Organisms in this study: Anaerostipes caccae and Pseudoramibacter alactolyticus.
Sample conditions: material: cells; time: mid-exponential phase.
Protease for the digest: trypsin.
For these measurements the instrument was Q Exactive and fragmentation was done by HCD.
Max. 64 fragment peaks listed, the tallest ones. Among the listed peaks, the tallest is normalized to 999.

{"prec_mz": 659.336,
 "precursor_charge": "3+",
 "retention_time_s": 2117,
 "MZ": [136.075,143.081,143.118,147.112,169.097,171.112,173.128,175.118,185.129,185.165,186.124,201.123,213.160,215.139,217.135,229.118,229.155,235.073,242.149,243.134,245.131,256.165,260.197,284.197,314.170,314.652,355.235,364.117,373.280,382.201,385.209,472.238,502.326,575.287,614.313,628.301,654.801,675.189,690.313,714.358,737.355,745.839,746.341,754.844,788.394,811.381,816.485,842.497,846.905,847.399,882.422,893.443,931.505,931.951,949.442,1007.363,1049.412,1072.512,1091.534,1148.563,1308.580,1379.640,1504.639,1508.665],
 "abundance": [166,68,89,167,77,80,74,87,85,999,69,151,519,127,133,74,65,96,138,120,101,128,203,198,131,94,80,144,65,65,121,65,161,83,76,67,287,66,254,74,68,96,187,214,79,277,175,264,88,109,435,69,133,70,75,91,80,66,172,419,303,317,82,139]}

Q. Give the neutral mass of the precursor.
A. That works out to 1974.986 Da: (m/z − 1.00728) × 3.

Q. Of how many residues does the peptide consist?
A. A total of 18 residues.

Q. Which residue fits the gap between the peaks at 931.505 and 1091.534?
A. The gap is 160.029, which matches cysteine (C) with carbamidomethylation, residue mass 160.031.

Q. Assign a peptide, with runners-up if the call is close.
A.
- LVAALEAC(cam)GC(cam)DEGKEILK (99%)

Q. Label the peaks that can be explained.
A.
143.081 int. AA
143.118 int. VA-CO
147.112 y1
171.112 int. VA
185.129 int. AL
185.165 a2
186.124 int. GK
213.160 b2
215.139 int. LE-CO
242.149 int. VAA
243.134 int. LE
256.165 int. AAL
260.197 y2
284.197 b3
314.170 int. ALE
355.235 b4
373.280 y3
385.209 int. AALE
502.326 y4
654.801 y11²⁺
690.313 y12²⁺
745.839 y13-H2O²⁺
746.341 y13-NH3²⁺
754.844 y13²⁺
811.381 y14²⁺
816.485 y7
846.905 y15²⁺
847.399 y15²⁺ iso1
882.422 y16²⁺
931.505 y8
931.951 y17²⁺
1091.534 y9
1148.563 y10
1308.580 y11
1379.640 y12
1508.665 y13

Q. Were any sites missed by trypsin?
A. Total missed: 1 (after K14).

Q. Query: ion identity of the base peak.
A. m/z 185.165 corresponds to a2, i.e. the first 2 residues (LV), charge 1+, minus CO.